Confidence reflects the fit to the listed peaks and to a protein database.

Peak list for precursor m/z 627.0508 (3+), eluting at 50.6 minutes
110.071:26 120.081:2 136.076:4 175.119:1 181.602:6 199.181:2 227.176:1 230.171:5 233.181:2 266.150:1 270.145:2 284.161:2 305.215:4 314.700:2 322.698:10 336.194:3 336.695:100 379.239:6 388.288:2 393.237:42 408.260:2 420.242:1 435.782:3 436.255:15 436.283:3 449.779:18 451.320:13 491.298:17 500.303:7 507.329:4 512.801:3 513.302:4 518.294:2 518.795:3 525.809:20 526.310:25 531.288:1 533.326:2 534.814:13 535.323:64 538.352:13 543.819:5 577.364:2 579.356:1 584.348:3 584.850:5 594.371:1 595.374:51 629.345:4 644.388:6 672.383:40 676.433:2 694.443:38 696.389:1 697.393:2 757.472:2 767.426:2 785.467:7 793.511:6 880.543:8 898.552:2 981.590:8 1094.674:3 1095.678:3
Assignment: [TMTpro]-MVHILTSVVGSK[TMTpro]
Confidence: firm
Competing matches: none in contention
Theoretical neutral mass: 1878.1258 Da | Mass error: +2.5 ppm | Bond coverage: 11 of 11 | Protein: Ataxin-2 (Atxn2, O70305) | Taxon: Mus musculus
Annotated peaks: y1 (451.320); y2 (538.352); y3 (595.374); y4 (694.443); y5 (793.511); y6 (880.543); y7 (981.590); y7++ (491.298); y8 (1094.674); b1 (436.255); b2 (535.323); b3 (672.383); b3++ (336.695); b4 (785.467); b4++ (393.237); b5 (898.552); b5++ (449.779); b6++ (500.303); b7++ (543.819); y3-H2O (577.364); y4-H2O (676.433); b7-H2O++ (534.814); b8-H2O++ (584.348); a1 (408.260); a2 (507.329); a3 (644.388); a4 (757.472); internal IL-CO (199.181); internal IL (227.176); Imm-H (110.071); intact tag (305.215); y8 13C (1095.678)

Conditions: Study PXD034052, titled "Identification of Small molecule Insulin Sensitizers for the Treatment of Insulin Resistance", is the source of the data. Organism of origin: Mus musculus. Sample conditions: multiplex: pooled TMTpro-16plex channels of mixed experimental conditions. Proteins were cut into peptides with trypsin. The peptide ions were fragmented by HCD; the mass spectrometer was Orbitrap Eclipse.